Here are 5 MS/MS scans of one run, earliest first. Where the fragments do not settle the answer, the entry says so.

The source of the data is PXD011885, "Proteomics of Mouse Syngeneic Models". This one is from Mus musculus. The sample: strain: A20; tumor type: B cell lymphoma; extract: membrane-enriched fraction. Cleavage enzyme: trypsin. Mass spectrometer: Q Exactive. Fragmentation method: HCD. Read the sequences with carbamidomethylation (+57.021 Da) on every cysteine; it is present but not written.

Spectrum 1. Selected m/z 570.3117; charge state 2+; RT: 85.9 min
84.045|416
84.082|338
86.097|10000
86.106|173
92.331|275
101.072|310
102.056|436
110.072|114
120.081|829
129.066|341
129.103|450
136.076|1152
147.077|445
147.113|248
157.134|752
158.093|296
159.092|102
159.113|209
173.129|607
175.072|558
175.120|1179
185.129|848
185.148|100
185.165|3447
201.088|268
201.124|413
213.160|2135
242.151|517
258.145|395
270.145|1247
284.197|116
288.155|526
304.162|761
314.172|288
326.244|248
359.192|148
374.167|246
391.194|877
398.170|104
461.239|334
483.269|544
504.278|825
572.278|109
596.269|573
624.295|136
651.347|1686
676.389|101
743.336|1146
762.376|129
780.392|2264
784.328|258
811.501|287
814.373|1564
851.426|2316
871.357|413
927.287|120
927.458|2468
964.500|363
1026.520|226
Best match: IVIAFYEER
Match probability: 99%
Precursor mass error: +5.8 ppm
Matched peaks: 175.120 (y1); 304.162 (y2); 596.269 (y4); 743.336 (y5); 814.373 (y6); 927.458 (y7); 1026.520 (y8); 213.160 (b2); 326.244 (b3); 158.093 (y1-NH3); 185.165 (a2); 157.134 (IA-CO internal); 185.129 (IA internal); 284.197 (VIA internal); 84.045 (Imm-E-H2O); 86.097 (Imm-L/I); 102.056 (Imm-E); 120.081 (Imm-F); 136.076 (Imm-Y)

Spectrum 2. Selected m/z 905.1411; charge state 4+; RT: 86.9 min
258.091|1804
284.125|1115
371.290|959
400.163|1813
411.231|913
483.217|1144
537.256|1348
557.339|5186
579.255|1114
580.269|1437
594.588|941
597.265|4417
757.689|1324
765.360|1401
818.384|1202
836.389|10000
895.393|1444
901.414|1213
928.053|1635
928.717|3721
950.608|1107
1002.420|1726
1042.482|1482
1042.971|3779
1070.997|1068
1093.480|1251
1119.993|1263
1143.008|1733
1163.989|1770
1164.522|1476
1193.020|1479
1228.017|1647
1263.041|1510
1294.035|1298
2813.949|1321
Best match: GGPEGGAAPAAPCAAGSGPADTEMEEVFDHGS[Phospho]PGKQK
Match probability: 85%
Competing matches: anything else [15%]
Precursor mass error: +3.2 ppm
Matched peaks: 557.339 (y5); 1119.993 (y20++); 1263.041 (y24++); 928.053 (y26+++); 597.265 (b8); 765.360 (b10); 836.389 (b11); 1093.480 (b13); 1164.522 (b14); 1042.482 (y19-H3PO4++); 1070.997 (y20-H3PO4++); 1143.008 (y22-H3PO4++); 579.255 (b8-H2O); 818.384 (b11-H2O); 258.091 (PC internal); 284.125 (GPE internal); 400.163 (FDH internal)

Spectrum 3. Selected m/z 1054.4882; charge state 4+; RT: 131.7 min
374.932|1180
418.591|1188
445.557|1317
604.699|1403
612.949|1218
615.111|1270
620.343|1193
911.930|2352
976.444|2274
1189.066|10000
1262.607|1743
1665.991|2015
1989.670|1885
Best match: TCDQNTYLSGLCYLFPQSLEGPMLQNRPAYQECMK at M+2
Match probability: 55%
Competing matches: anything else [45%]
Matched peaks: 911.930 (y15++); 976.444 (y16++); 1189.066 (y20++); 1262.607 (y21++)

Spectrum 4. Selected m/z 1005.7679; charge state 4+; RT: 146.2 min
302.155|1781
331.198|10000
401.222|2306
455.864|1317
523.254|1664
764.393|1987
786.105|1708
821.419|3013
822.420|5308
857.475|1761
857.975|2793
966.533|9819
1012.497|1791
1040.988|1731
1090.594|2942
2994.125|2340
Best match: GIMVLAGDTLPIEVYCHLPVLCEDQNLPYVYIPSK at M+3
Match probability: 55%
Competing matches: anything else [45%]
Matched peaks: 331.198 (y3); 966.533 (y8); 302.155 (b3); 401.222 (b4); 523.254 (PYVY internal)

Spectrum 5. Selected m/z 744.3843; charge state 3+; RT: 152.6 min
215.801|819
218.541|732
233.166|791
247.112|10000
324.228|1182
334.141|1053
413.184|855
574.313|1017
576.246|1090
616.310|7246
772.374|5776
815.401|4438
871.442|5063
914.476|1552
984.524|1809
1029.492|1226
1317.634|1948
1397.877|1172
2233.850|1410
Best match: MLIAM[Oxidation]VD[Dehydrated]VIFADVAQPDQTR
Match probability: 25%
Competing matches: M[Oxidation]LIAMVD[Dehydrated]VIFADVAQPDQTR [15%]; anything else [60%]
Matched peaks (best match): 616.310 (y5); 815.401 (y7); 914.476 (y8); 1029.492 (y9); 772.374 (b7); 871.442 (b8); 984.524 (b9); 1317.634 (b12); 247.112 (M[Oxidation]V internal); 334.141 (FAD internal)